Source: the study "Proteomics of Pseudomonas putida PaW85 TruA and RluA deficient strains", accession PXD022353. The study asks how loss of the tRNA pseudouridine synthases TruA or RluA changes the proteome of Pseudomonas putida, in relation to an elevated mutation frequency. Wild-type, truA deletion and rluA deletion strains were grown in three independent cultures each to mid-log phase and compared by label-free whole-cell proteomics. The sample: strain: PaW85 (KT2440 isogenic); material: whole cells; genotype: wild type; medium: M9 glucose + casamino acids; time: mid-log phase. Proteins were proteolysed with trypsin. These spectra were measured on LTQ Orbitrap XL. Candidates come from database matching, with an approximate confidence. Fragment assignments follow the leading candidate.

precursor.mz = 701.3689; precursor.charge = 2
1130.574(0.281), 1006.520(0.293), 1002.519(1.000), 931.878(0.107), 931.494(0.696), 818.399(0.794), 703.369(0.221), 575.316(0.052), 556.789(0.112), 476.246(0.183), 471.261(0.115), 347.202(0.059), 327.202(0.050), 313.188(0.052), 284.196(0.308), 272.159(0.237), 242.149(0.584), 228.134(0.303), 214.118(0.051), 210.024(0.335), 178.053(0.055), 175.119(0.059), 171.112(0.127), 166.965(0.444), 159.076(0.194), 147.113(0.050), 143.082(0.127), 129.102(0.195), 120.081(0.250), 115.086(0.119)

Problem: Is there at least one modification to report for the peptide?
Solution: Nope.

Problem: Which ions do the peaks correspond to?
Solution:
- 175.119: y1
- 347.202: y3
- 476.246: y4
- 575.316: y5
- 703.369: y6
- 818.399: y7
- 931.494: y8
- 1002.519: y9
- 1130.574: y10
- 159.076: b2
- 272.159: b3
- 471.261: b5
- 556.789: y10-H2O²⁺
- 228.134: QV internal
- 242.149: LQ internal
- 313.188: ALQ internal

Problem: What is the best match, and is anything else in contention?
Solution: SALQALDQVEATR (prob. 99%)

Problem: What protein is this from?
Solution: 2-amino-4-hydroxy-6-hydroxymethyldihydropteridine pyrophosphokinase (folK, Q88DX0), residues 22 to 34.

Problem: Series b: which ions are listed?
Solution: b2, b3 and b5.